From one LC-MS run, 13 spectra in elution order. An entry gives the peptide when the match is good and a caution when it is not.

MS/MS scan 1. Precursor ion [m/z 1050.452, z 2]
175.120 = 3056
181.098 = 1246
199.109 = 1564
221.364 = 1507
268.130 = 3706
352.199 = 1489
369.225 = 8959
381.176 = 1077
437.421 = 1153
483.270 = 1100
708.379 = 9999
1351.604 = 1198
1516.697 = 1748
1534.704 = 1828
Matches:
1) [Acetyl]-AS[Phospho]PTSPGPEGGAC[Carbamidomethyl]TPQNPPR	speculative
2) [Acetyl]-ASPTS[Phospho]PGPEGGAC[Carbamidomethyl]TPQNPPR	speculative
3) [Acetyl]-ASPTSPGPEGGAC[Carbamidomethyl]T[Phospho]PQNPPR	speculative
4) [Acetyl]-ASPT[Phospho]SPGPEGGAC[Carbamidomethyl]TPQNPPR	speculative
These differ only in where the modification sits.
Observed mass: 2098.889 Da
Ion assignments (first sequence):
175.120 → y1
181.098 → int PT-H2O
199.109 → int PT
352.199 → y3-NH3
369.225 → y3
381.176 → b4-H3PO4
483.270 → y4
708.379 → y6
1516.697 → y15-H2O
1534.704 → y15

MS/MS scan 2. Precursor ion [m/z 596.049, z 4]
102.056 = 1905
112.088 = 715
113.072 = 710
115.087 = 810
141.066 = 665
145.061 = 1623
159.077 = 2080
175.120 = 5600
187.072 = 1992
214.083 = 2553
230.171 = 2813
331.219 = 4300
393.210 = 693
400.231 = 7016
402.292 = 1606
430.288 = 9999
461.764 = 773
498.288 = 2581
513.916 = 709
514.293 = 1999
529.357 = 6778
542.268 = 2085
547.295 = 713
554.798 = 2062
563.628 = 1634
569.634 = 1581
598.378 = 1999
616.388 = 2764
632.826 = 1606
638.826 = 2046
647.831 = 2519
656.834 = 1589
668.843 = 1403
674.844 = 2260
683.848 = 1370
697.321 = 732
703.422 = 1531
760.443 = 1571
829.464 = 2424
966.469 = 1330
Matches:
1) [TMT6plex]-TVVSSGSAAGEGEVRPST[Phospho]PQR	fair
2) [TMT6plex]-TVVSSGSAAGEGEVRPS[Phospho]TPQR	speculative
These differ only in where the modification sits.
Observed mass: 2380.167 Da
Ion assignments (first sequence):
102.056 → immonium E
112.088 → immonium R-NH3
141.066 → int SA-H2O
145.061 → int SG
159.077 → int SA
175.120 → y1
187.072 → int GE
230.171 → tag ion
331.219 → b1
400.231 → y3
402.292 → a2
430.288 → b2
461.764 → y8-H3PO4^2
529.357 → b3
554.798 → y10-H3PO4^2
598.378 → b4-H2O
616.388 → b4
647.831 → y12-H3PO4^2
703.422 → b5
760.443 → b6
829.464 → b7-H2O

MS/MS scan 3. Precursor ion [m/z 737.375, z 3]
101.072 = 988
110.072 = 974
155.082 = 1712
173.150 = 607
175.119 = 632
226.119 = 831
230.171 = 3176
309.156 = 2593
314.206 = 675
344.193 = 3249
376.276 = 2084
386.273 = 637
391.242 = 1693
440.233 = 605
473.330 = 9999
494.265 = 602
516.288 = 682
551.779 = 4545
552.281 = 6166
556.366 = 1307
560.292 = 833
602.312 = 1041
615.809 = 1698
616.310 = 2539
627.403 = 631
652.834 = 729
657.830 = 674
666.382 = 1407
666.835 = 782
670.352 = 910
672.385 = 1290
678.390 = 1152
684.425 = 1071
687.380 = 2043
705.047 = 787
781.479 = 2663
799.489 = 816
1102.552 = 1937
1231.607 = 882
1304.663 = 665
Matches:
1) [TMT6plex]-RWDQTADQTPGAT[Phospho]PK[TMT6plex]	firm
Formula: C87[13C]8H151N24[15N]2O32P
Explained intensity: 76%
Bond coverage: 8 of 14
Observed mass: 2209.103 Da
Residues the ladder does not order: W2-D3, Q4-A6, P10-T13
Ion assignments:
101.072 → immonium Q
155.082 → int PG
226.119 → int PGA
230.171 → tag ion
314.206 → y4-H3PO4^2
344.193 → b3^2
376.276 → y1
386.273 → b1
391.242 → y6-H3PO4^2
440.233 → y6^2
473.330 → y2
494.265 → b6^2
551.779 → b7^2
552.281 → b7^2 isotope
556.366 → y3-H3PO4
615.809 → b8^2
616.310 → b8^2 isotope
627.403 → y4-H3PO4
670.352 → b3-NH3
684.425 → y5-H3PO4
687.380 → b3
781.479 → y6-H3PO4
1102.552 → b7

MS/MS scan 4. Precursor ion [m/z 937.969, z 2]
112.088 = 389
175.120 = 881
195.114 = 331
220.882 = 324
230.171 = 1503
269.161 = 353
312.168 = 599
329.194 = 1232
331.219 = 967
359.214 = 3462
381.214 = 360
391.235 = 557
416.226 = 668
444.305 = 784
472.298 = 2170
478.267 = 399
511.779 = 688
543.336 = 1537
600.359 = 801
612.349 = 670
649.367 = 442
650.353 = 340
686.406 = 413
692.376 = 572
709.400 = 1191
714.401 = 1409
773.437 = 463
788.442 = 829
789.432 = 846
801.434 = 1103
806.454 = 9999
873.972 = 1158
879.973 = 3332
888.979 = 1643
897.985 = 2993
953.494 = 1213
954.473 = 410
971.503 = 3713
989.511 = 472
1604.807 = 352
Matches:
1) [TMT6plex]-ELAGNSST[Phospho]PPPVSPGR	fair
2) [TMT6plex]-ELAGNSS[Phospho]TPPPVSPGR	speculative
These differ only in where the modification sits.
Observed mass: 1873.923 Da
Ion assignments (first sequence):
112.088 → immonium R-NH3
175.120 → y1
195.114 → int PP
230.171 → tag ion
312.168 → y3-NH3
329.194 → y3
331.219 → a1
359.214 → b1
381.214 → int PPVS
391.235 → int PPPV
416.226 → y4
444.305 → a2
472.298 → b2
478.267 → int PPPVS
543.336 → b3
600.359 → b4
612.349 → y6
686.406 → a5
692.376 → y7-NH3
709.400 → y7
714.401 → b5
773.437 → a6
788.442 → y8-H2O
789.432 → y8-NH3
801.434 → b6
806.454 → y8
888.979 → parent-H3PO4^2
971.503 → b8-H3PO4

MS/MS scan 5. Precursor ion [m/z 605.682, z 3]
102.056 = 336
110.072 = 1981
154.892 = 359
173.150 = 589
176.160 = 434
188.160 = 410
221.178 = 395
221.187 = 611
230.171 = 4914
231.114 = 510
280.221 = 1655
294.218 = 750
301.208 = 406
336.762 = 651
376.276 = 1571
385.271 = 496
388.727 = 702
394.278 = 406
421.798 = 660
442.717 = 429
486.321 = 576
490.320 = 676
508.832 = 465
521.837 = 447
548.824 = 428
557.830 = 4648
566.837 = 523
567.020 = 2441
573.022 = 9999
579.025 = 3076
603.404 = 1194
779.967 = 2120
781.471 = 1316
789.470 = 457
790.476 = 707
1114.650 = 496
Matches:
1) [TMT6plex]-K[TMT6plex]IS[Phospho]TEDINK[TMT6plex]	fair
2) [TMT6plex]-K[TMT6plex]IST[Phospho]EDINK[TMT6plex]	speculative
These differ only in where the modification sits.
Observed mass: 1814.024 Da
Ion assignments (first sequence):
102.056 → immonium E
230.171 → tag ion
294.218 → b1^2
376.276 → y1
385.271 → b3-H3PO4^2
490.320 → y2
557.830 → b6-H3PO4^2
573.022 → parent-H3PO4^3
603.404 → y3
1114.650 → b6-H3PO4

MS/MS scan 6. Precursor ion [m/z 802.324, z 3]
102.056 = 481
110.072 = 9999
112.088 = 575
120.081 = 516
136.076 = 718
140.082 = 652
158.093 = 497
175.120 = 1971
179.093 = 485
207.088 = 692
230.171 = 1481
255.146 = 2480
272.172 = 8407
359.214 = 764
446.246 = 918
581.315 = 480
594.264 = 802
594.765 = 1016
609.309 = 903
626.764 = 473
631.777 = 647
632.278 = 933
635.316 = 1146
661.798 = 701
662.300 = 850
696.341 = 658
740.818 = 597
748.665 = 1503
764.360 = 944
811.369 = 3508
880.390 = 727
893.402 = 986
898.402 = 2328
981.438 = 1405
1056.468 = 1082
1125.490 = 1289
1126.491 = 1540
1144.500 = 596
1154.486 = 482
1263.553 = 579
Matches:
1) [TMT6plex]-ESYSDSM[Oxidation]HS[Phospho]YEEFSEPR	firm
Formula: C96[13C]4H143N23[15N]O41PS
Explained intensity: 83%
Bond coverage: 12 of 16
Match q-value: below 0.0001
Observed mass: 2403.950 Da
Residues the ladder does not order: M7-S9, F13-E15
Ion assignments:
102.056 → immonium E
110.072 → immonium H
112.088 → immonium R-NH3
120.081 → immonium F
136.076 → immonium Y
158.093 → y1-NH3
175.120 → y1
230.171 → tag ion
255.146 → y2-NH3
272.172 → y2
359.214 → b1
446.246 → b2
581.315 → a3
609.309 → b3
631.777 → y10-H3PO4^2
632.278 → y10-H3PO4^2 isotope
635.316 → y5
696.341 → b4
764.360 → y6
811.369 → b5
880.390 → b6-H2O
893.402 → y7
898.402 → b6
981.438 → b7-CH4SO
1056.468 → y8
1125.490 → y9-H3PO4
1126.491 → y9-H3PO4 isotope

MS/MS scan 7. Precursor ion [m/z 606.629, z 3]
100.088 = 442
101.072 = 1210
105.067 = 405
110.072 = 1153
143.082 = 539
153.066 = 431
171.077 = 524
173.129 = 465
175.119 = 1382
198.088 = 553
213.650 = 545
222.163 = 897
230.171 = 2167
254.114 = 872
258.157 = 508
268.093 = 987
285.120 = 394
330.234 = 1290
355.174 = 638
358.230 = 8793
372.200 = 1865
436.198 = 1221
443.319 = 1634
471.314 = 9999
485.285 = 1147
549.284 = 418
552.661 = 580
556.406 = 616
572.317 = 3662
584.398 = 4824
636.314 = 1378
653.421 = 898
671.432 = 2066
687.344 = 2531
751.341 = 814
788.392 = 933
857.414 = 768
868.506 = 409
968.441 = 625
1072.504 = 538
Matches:
1) [TMT6plex]-QILSQS[Phospho]TDSLNM[Oxidation]R	tentative
2) [TMT6plex]-QILSQST[Phospho]DSLNM[Oxidation]R	speculative
These differ only in where the modification sits.
Observed mass: 1816.865 Da
Ion assignments (first sequence):
101.072 → immonium Q
153.066 → y2-NH3^2
175.119 → y1
230.171 → tag ion
258.157 → y2-CH4SO
330.234 → a1
358.230 → b1
372.200 → y3-CH4SO
436.198 → y3
443.319 → a2
471.314 → b2
485.285 → y4-CH4SO
549.284 → y4
556.406 → a3
572.317 → y5-CH4SO
584.398 → b3
636.314 → y5
653.421 → b4-H2O
671.432 → b4
687.344 → y6-CH4SO
751.341 → y6
788.392 → y7-CH4SO
868.506 → b6-H3PO4

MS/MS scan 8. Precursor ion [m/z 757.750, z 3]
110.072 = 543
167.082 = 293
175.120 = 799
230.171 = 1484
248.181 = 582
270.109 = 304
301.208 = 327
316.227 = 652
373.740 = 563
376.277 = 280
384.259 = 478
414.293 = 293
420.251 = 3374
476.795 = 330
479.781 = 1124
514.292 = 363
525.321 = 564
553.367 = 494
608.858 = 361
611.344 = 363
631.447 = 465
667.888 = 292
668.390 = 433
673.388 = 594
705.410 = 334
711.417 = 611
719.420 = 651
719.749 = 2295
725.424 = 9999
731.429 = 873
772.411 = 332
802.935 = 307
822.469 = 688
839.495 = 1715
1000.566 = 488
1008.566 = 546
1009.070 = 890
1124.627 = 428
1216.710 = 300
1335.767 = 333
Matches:
1) [TMT6plex]-ALRPGDLPPS[Phospho]PDDVK[TMT6plex]R	firm
Formula: C91[13C]8H166N25[15N]2O31P
Explained intensity: 42%
Bond coverage: 9 of 15
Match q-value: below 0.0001
Observed mass: 2270.228 Da
Residues the ladder does not order: R3-D6, P9-S10, P11-D12, V14-K15
Ion assignments:
175.120 → y1
230.171 → tag ion
270.109 → int PGD
301.208 → b1
316.227 → y3^2
373.740 → y4^2
414.293 → b2
420.251 → b6^2
476.795 → b7^2
479.781 → y6^2
514.292 → y7-H3PO4^2
525.321 → b8^2
553.367 → b3-NH3
611.344 → y9-H3PO4^2
631.447 → y3
667.888 → y10-H3PO4^2
668.390 → y10-H3PO4^2 isotope
822.469 → b6-NH3
839.495 → b6
1124.627 → y8-H3PO4

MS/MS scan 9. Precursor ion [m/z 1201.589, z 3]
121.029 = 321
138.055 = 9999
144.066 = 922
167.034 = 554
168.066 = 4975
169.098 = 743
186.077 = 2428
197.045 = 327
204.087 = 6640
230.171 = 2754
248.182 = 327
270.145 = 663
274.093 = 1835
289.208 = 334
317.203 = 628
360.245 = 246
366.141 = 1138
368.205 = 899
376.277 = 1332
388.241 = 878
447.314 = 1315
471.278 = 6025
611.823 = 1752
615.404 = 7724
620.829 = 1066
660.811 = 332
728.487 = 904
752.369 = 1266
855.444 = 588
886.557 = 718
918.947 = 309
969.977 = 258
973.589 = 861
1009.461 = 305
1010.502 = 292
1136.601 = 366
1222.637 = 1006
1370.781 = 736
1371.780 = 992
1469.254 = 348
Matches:
1) [TMT6plex]-SAT[Phospho]PATDGRATPATEES[Phospho]TVPATQSSALPAAK[TMT6plex]	speculative
2) [TMT6plex]-SAT[Phospho]PATDGRATPATEEST[Phospho]VPATQSSALPAAK[TMT6plex]	speculative
3) [TMT6plex]-SAT[Phospho]PATDGRAT[Phospho]PATEESTVPATQSSALPAAK[TMT6plex]	speculative
4) [TMT6plex]-SAT[Phospho]PATDGRATPAT[Phospho]EESTVPATQSSALPAAK[TMT6plex]	speculative
These differ only in where the modification sits.
Observed mass: 3601.745 Da
Ion assignments (first sequence):
230.171 → tag ion
270.145 → int PAT
289.208 → a1
317.203 → b1
360.245 → a2
376.277 → y1
388.241 → b2
447.314 → y2
471.278 → b3-H3PO4
615.404 → y4
620.829 → b11-H3PO4^2
660.811 → b11-H2O^2
728.487 → y5
855.444 → b7-H3PO4
886.557 → y7
973.589 → y8
1370.781 → y12
1371.780 → y12 isotope

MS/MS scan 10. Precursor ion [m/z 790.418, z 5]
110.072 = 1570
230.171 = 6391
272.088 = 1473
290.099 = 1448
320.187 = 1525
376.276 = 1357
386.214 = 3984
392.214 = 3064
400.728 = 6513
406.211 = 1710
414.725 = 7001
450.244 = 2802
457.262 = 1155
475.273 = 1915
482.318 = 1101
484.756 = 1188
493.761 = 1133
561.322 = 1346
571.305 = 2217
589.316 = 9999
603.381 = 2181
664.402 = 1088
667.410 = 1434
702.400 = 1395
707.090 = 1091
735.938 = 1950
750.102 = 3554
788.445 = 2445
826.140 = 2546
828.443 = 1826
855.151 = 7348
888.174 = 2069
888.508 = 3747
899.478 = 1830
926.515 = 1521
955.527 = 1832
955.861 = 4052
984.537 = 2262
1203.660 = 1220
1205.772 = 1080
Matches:
1) [TMT6plex]-TGSNIS[Phospho]GASSDVSLDEQYK[TMT6plex]HQLEETK[TMT6plex]K[TMT6plex]	firm
Formula: C155[13C]16H280N39[15N]4O60P
Explained intensity: 70%
Bond coverage: 18 of 26
Observed mass: 3947.054 Da
Residues the ladder does not order: T1-S3, S6-A8, Y18-K19, L22-E23, E24-K26
Ion assignments:
110.072 → immonium H
230.171 → tag ion
272.088 → int SSD-H2O
290.099 → int SSD
376.276 → y1
457.262 → b3-H2O
475.273 → b3
482.318 → y4^2
561.322 → a4
571.305 → b4-H2O
589.316 → b4
603.381 → y6^2
664.402 → y10^3
667.410 → y7^2
702.400 → b5
707.090 → y11^3
735.938 → y8^2
750.102 → y12^3
788.445 → y13^3
826.140 → y14^3
828.443 → b7-H3PO4
855.151 → y15^3
888.174 → y16^3
888.508 → y16^3 isotope
899.478 → b8-H3PO4
926.515 → y17^3
955.527 → y18^3
955.861 → y18^3 isotope
984.537 → y19^3

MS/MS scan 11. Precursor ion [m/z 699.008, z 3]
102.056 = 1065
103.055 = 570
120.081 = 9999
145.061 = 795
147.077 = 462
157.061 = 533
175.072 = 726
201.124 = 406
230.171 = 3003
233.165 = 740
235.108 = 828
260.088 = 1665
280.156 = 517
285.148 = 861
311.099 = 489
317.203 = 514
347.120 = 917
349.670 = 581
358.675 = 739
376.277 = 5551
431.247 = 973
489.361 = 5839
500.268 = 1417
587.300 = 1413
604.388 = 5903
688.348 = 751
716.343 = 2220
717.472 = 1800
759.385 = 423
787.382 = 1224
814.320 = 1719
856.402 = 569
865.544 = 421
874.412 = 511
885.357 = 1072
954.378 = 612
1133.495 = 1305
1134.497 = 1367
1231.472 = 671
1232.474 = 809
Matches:
1) [TMT6plex]-SNS[Phospho]SEASSGDFLDLK[TMT6plex]	good
2) [TMT6plex]-SNSS[Phospho]EASSGDFLDLK[TMT6plex]	speculative
These differ only in where the modification sits.
Formula: C80[13C]8H142N19[15N]2O35P
Explained intensity: 87%
Bond coverage: 9 of 14
Observed mass: 2094.002 Da
Residues the ladder does not order: S3-E5, S7-D10
Ion assignments (first sequence):
102.056 → immonium E
120.081 → immonium F
145.061 → int SG
147.077 → int SS-CO
157.061 → int SS-H2O
175.072 → int SS
230.171 → tag ion
260.088 → int SGD
317.203 → b1
347.120 → int SSGD
376.277 → y1
431.247 → b2
489.361 → y2
500.268 → b3-H3PO4
587.300 → b4-H3PO4
604.388 → y3
716.343 → b5-H3PO4
717.472 → y4
787.382 → b6-H3PO4
814.320 → b5
874.412 → b7-H3PO4
885.357 → b6
954.378 → b7-H2O
1133.495 → b10-H3PO4
1134.497 → b10-H3PO4 isotope
1231.472 → b10
1232.474 → b10 isotope

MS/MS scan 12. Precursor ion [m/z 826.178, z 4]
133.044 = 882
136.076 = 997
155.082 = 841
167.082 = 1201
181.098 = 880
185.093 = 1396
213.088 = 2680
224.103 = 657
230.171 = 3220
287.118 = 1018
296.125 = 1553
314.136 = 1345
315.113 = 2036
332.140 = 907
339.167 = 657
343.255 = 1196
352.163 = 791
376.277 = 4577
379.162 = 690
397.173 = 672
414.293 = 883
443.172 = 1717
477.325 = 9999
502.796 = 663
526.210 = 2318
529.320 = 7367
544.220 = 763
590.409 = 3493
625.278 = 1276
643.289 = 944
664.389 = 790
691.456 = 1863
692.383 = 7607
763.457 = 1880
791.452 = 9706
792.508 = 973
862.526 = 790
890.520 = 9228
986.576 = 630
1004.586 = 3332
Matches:
1) [TMT6plex]-LADYVVPGC[Carbamidomethyl]QTVLS[Phospho]PTASEPDTTLTK[TMT6plex]	tentative
2) [TMT6plex]-LADYVVPGC[Carbamidomethyl]QT[Phospho]VLSPTASEPDTTLTK[TMT6plex]	speculative
3) [TMT6plex]-LADYVVPGC[Carbamidomethyl]QTVLSPTAS[Phospho]EPDTTLTK[TMT6plex]	speculative
4) [TMT6plex]-LADYVVPGC[Carbamidomethyl]QTVLSPT[Phospho]ASEPDTTLTK[TMT6plex]	speculative
These differ only in where the modification sits.
Observed mass: 3300.683 Da
Ion assignments (first sequence):
133.044 → immonium C(cam)
136.076 → immonium Y
155.082 → int PG
185.093 → int PD-CO
213.088 → int PD
230.171 → tag ion
296.125 → int SEP-H2O
314.136 → int SEP
315.113 → int PGC[Carbamidomethyl]
343.255 → b1
376.277 → y1
414.293 → b2
443.172 → int PGC[Carbamidomethyl]Q
477.325 → y2
502.796 → y7^2
529.320 → b3
544.220 → int PGC[Carbamidomethyl]QT
590.409 → y3
643.289 → int PGC[Carbamidomethyl]QTV
664.389 → a4
691.456 → y4
692.383 → b4
763.457 → a5
791.452 → b5
792.508 → y5
862.526 → a6
890.520 → b6
986.576 → y7-H2O
1004.586 → y7

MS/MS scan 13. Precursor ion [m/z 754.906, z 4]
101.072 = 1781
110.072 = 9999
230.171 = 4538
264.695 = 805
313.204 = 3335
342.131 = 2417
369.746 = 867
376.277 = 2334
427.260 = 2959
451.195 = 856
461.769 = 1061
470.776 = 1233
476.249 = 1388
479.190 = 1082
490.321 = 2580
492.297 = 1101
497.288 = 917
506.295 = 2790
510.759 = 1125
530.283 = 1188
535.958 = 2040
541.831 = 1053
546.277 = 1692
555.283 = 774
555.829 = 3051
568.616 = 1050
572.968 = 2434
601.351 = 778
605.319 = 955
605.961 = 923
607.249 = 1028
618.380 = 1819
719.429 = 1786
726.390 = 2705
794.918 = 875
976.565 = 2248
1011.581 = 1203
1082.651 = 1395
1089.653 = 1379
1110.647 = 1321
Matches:
1) [TMT6plex]-RGLS[Phospho]LDSAVPEDHQLLGSLTQNK[TMT6plex]	firm
Formula: C121[13C]8H217N34[15N]2O44P
Explained intensity: 82%
Bond coverage: 8 of 22
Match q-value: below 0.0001
Observed mass: 3015.595 Da
Residues the ladder does not order: R1-D6, S7-A8, V9-L15, G17-L19
Ion assignments:
101.072 → immonium Q
110.072 → immonium H
230.171 → tag ion
313.204 → b4-H3PO4^2
342.131 → int PED
369.746 → b5-H3PO4^2
376.277 → y1
427.260 → b6-H3PO4^2
451.195 → int GLS[Phospho]L
470.776 → b7-H3PO4^2
476.249 → b6^2
479.190 → int PEDH
490.321 → y2
492.297 → int HQLL
506.295 → b8-H3PO4^2
510.759 → b7-H2O^2
546.277 → b8-H2O^2
555.283 → b8^2
555.829 → b9-H3PO4^2
601.351 → y3-NH3
607.249 → int PEDHQ
618.380 → y3
719.429 → y4
726.390 → b12-H3PO4^2
794.918 → b13-H3PO4^2
976.565 → y7
1011.581 → b8-H3PO4
1089.653 → y8
1110.647 → b9-H3PO4

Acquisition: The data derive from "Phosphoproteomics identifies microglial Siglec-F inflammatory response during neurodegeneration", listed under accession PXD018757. Source species: Mus musculus. Digestion of the proteins employed trypsin. The fragmentation method was HCD.